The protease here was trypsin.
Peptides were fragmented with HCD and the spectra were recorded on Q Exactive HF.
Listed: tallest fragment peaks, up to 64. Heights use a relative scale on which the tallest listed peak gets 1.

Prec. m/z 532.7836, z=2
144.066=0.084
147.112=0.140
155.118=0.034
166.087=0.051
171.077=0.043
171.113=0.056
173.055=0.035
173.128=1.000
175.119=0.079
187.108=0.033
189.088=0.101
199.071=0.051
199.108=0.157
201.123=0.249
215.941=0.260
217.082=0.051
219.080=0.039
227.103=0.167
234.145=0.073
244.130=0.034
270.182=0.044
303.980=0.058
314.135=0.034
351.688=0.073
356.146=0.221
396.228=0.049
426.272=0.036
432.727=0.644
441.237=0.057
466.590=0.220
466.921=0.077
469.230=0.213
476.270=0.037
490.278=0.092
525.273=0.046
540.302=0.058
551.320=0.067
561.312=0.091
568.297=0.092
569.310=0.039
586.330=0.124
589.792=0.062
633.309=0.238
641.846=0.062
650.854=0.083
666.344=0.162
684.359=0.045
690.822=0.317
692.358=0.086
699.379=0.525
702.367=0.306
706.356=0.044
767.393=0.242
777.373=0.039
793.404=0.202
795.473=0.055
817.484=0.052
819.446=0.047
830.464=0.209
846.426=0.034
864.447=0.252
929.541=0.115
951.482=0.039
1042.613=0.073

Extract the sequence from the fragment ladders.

A neutral mass of 1063.553 Da follows from the precursor at m/z 532.7836 with charge 2+.

y ladder, starting at 19.018 for water plus a proton, read from the C-terminus:
y1 147.112: +128.094 = K
y(n) 551.320: +404.208 = a gap, left open
y(n) 666.344: +115.024 = D
y(n) 767.393: +101.049 = T
y(n) 864.447: +97.054 = P
y(n) 951.482: +87.035 = S
Remaining mass between the last y ion and MH+: 113.08 = L/I

Result: LSPTD[404.208]K, incomplete where a mass is shown. Any L could be I.

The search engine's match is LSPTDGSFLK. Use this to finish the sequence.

- GSFL: calculated 404.206, observed 404.208
Its calculated mass is 1063.555 Da, and the precursor gives 1063.553.

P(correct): 0.99
Fragment matches:
a2 173.128
y8(2+) 432.727
y8 864.447
b2 201.123
y7 767.393
y6 666.344
y1 147.112
y5 551.320
a3 270.182
y9 951.482
int(PTD) 314.135
Likely also present: DGVTMAPAFR, charge 2, m/z 532.76; its peaks: b2 173.055, y1 175.119, y4 490.278, y5 561.312, y6 692.358, y7 793.404